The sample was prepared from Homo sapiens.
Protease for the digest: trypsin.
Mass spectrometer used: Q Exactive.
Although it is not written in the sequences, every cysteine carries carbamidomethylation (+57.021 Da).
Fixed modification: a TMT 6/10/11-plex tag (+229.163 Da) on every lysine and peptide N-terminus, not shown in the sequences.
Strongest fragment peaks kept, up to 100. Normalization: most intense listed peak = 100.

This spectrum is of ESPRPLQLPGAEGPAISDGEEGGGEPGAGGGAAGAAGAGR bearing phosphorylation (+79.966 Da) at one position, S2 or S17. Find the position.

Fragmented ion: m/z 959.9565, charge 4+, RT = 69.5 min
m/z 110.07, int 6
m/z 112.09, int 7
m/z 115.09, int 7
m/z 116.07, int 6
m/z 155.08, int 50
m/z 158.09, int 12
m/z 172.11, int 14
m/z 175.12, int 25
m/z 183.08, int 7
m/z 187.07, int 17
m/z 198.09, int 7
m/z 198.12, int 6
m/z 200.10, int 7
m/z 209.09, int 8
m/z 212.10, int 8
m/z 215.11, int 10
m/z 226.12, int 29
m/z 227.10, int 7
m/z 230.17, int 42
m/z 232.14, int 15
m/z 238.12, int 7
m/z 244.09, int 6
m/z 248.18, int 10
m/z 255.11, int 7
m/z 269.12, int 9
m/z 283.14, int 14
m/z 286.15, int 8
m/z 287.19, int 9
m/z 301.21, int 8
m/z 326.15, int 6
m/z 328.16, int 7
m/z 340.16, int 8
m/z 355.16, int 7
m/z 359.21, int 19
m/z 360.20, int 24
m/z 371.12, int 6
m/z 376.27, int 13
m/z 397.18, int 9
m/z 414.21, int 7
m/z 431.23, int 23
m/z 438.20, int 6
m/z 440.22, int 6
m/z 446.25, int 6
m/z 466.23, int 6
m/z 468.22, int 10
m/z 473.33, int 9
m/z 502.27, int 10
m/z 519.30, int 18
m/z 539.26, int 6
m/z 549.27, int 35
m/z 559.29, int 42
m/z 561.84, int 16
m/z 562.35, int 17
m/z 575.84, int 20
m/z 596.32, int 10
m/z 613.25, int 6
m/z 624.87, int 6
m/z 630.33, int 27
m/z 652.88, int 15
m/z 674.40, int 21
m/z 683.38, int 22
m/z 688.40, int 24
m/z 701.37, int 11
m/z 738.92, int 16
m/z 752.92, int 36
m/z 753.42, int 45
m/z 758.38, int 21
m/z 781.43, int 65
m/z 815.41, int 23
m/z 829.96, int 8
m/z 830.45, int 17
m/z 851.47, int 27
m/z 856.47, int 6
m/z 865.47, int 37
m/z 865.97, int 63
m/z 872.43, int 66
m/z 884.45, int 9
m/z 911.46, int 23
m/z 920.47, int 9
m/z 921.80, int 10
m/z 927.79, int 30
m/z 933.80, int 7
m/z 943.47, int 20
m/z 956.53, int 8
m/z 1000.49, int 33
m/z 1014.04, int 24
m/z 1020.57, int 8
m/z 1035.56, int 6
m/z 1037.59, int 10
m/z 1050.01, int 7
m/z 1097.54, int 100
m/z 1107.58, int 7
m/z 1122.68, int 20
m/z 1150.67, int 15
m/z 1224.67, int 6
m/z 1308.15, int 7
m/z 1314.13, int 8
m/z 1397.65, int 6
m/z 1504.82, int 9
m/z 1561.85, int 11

Modified at S17: ESPRPLQLPGAEGPAIS[Phospho]DGEEGGGEPGAGGGAAGAAGAGR. The modification must be on S17, not on S2, to fit b12++ at 752.92, b13++ at 781.43 and b15++ at 865.47.

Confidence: high
Annotation:
* 112.09 = imm R-NH3
* 155.08 = int. PG
* 158.09 = y1-NH3
* 175.12 = y1
* 187.07 = int. EG
* 200.10 = int. GAA
* 209.09 = int. EP-H2O
* 215.11 = y2-NH3
* 226.12 = int. PGA
* 227.10 = int. EP
* 230.17 = intact tag
* 232.14 = y2
* 244.09 = int. EGG
* 283.14 = int. PGAG
* 286.15 = y3-NH3
* 340.16 = int. PGAGG
* 355.16 = int. PGAE
* 359.21 = b1
* 360.20 = y4
* 397.18 = int. PGAGGG
* 414.21 = y5-NH3
* 431.23 = y5
* 446.25 = b2
* 502.27 = y6
* 519.30 = b7++
* 549.27 = y15++
* 559.29 = y7
* 575.84 = b8++
* 630.33 = y8
* 652.88 = b10++
* 688.40 = b11++
* 701.37 = y9
* 752.92 = b12++
* 753.42 = b12++ iso1
* 758.38 = y10
* 781.43 = b13++
* 815.41 = y11
* 829.96 = b14++
* 856.47 = b15-H2O++
* 865.47 = b15++
* 865.97 = b15++ iso1
* 872.43 = y12
* 943.47 = y13
* 956.53 = b17-H3PO4++
* 1000.49 = y14
* 1014.04 = b18-H3PO4++
* 1020.57 = b7-NH3
* 1037.59 = b7
* 1097.54 = y15
* 1122.68 = a8
* 1150.67 = b8
* 1397.65 = y19
* 1504.82 = b12
* 1561.85 = b13